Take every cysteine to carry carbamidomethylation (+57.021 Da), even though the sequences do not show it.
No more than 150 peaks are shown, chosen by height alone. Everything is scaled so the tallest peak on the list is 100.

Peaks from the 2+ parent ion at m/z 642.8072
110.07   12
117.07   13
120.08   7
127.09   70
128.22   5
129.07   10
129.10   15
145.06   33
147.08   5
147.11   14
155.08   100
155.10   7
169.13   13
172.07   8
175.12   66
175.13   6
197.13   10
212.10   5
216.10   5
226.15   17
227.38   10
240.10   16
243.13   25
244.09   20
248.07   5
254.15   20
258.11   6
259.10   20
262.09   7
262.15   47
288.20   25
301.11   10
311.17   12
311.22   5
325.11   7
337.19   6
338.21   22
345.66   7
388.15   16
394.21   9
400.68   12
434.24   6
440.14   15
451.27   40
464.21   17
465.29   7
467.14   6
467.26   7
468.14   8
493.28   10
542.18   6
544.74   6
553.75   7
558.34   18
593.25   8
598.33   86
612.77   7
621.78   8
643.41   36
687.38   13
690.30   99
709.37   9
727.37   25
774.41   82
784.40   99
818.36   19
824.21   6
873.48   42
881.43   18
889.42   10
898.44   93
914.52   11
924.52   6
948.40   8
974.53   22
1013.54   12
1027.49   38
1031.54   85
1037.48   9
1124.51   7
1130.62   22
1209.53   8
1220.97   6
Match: (-17.03)-QLLEQPESDSR 0.99
Modified residues: cyclisation to pyroglutamate on the N-terminus
Precursor mass error: +0.4 ppm
Intensity explained: 17%
Bond coverage: 7 of 10
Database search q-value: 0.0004
Protein match: Utrophin (UTRN, P46939)
Organism: Homo sapiens
Precursor neutral mass: 1283.600 Da
Fragment ions: 175.12 y_1+, 262.15 y_2+, 464.21 y_4+, 593.25 y_5+, 690.30 y_6+, 345.66 y_6++, 818.36 y_7+, 338.21 b_3+, 400.68 y_7-H2O++, 197.13 a_2+
Likely interfering peptide: GPVGTVSEAQLAR (2+, m/z 642.85): 155.08 b_2+, 254.15 b_3+, 311.17 b_4+, 558.34 y_5+, 687.38 y_6+, 774.41 y_7+, 873.48 y_8+, 974.53 y_9+, 1031.54 y_10+, 1130.62 y_11+

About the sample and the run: The sample comes from Homo sapiens. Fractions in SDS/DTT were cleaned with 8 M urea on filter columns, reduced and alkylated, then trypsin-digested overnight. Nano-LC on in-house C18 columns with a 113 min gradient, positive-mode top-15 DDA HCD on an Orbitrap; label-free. The sample: strain: ARPE-19; material: late endosomes; genotype: wild type. Proteolysis was carried out with trypsin. MS used: Q Exactive HF.